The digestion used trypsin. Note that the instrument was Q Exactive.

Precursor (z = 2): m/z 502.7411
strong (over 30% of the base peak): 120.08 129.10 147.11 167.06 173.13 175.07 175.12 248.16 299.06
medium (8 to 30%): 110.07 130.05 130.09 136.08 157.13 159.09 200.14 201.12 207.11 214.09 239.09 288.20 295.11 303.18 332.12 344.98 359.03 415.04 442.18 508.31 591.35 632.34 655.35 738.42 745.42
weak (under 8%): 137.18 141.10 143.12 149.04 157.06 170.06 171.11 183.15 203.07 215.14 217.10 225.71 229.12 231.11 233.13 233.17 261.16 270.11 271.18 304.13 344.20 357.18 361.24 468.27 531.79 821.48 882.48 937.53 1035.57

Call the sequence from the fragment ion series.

A neutral mass of 1003.468 Da follows from the precursor at m/z 502.7411 with charge 2+.

From the C-terminus, the y series, with water plus one proton (19.018) as its origin:
y1 147.11: +128.09 = K
y2 248.16: +101.05 = T
y3 361.24: +113.08 = L/I
y4 508.31: +147.07 = F
y5 655.35: +147.04 = M(+15.99)
Taking the last y ion from MH+ leaves 349.12 = a gap that may be W + Y (this step gives no order)

The steps fix [gap 349.12]M[Oxidation]FLTK, where a mass stands for residues that they leave open. Leu and Ile weigh the same, so both are written L.

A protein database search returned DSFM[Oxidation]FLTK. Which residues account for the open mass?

349.12 Da is DSF, whose residues add up to 349.127.
The peptide's calculated mass is 1003.468 Da.

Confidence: 0.99
Assigned peaks:
  120.08 F immonium
  129.10 y1-H2O
  130.09 y1-NH3
  147.11 y1
  175.07 a2
  203.07 b2
  248.16 y2
  332.12 b3-H2O
  361.24 y3
  442.18 internal FM[Oxidation]F
  508.31 y4
  591.35 y5-CH4SO
  655.35 y5
  738.42 y6-CH4SO